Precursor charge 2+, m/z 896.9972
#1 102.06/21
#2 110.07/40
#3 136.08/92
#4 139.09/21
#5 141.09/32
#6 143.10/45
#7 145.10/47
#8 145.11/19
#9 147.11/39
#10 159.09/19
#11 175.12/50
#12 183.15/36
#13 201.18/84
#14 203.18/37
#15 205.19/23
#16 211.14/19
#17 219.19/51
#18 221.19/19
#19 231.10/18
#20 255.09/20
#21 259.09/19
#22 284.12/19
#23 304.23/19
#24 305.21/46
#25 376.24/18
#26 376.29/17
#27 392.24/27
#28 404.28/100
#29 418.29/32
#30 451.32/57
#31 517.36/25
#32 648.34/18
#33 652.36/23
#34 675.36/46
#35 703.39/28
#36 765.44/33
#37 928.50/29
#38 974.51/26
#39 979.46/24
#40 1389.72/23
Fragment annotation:
* 175.12 = y1
* 404.28 = b1
* 517.36 = b2
* 703.39 = y6
* 1389.72 = y13
Best candidate: (+304.21)-VLAQATSDLVNAMR
Match confidence: 0.90
Calculated monoisotopic mass: 1791.9820 Da
Precursor mass error: -1.2 ppm
Share of listed intensity explained: 17%
Protein match: Talin-2 (TLN2, Q9Y4G6)
Measured neutral mass: 1791.980 Da
Order not shown by the fragments: A3-D8, L9-M13

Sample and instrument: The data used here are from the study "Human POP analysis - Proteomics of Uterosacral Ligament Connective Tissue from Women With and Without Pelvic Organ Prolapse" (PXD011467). The biological material was derived from Homo sapiens. Sample conditions: material: uterosacral ligament connective tissue. The proteins underwent trypsin digestion. Analysis was carried out on Q Exactive.